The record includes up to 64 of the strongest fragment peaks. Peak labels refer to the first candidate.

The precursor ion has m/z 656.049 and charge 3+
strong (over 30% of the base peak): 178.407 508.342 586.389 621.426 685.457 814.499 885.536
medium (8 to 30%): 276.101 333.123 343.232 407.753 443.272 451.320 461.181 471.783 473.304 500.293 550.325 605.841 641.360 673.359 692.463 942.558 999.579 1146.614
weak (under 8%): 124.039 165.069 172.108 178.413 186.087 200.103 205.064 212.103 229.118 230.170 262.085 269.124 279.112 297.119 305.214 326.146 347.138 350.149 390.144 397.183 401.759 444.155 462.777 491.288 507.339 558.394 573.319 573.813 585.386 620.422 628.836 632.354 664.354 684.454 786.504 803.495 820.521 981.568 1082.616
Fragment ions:
- y1+, 451.320
- y2+, 508.342
- y3+, 621.426
- y4+, 692.463
- y5+, 820.521
- b2+, 473.304
- b3+, 586.389
- b4+, 685.457
- b5+, 814.499
- b6+, 885.536
- b7+, 942.558
- b8+, 999.579
- b9+, 1146.614
- y5-NH3+, 803.495
- b8-H2O+, 981.568
- b9-CH4SO+, 1082.616
- a3+, 558.394
- a5+, 786.504
- int(QA-CO), 172.108
- int(AGG), 186.087
- int(QA), 200.103
- int(GM(ox)), 205.064
- int(VE), 229.118
- int(GGM(ox)), 262.085
- int(M(ox)Q), 276.101
- int(GM(ox)Q), 333.123
- int(M(ox)QA), 347.138
- int(GGM(ox)Q), 390.144
- cleaved tag, 305.214
Best hit: (tmtpro)-PAIVEAGGM(ox)QALGK(tmtpro)
Match probability: 99%
Mods: a TMTpro tag on the N-terminus, oxidation on M9 and a TMTpro tag on K14
Chemical formula: C74[13C]14H150N18[15N]4O25S
Explained intensity: 68%
Bond coverage: 12 of 13
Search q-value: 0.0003
Protein match: Junction plakoglobin (JUP, P14923)
Organism: Homo sapiens
Precursor neutral mass: 1965.125 Da

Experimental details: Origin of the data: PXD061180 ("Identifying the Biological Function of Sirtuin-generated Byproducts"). The sample was prepared from Homo sapiens. Sample details: strain: HCT116; material: cell lysate; extract: soluble fraction after 48-58 °C heat gradient; multiplexed treatments: water control, O-acetyl-ADP-ribose, ADP-ribose, nicotinamide, NAD, AMP (1 mM each). The digestion used trypsin. Fragment spectra were generated by HCD and measured on Orbitrap Fusion Lumos.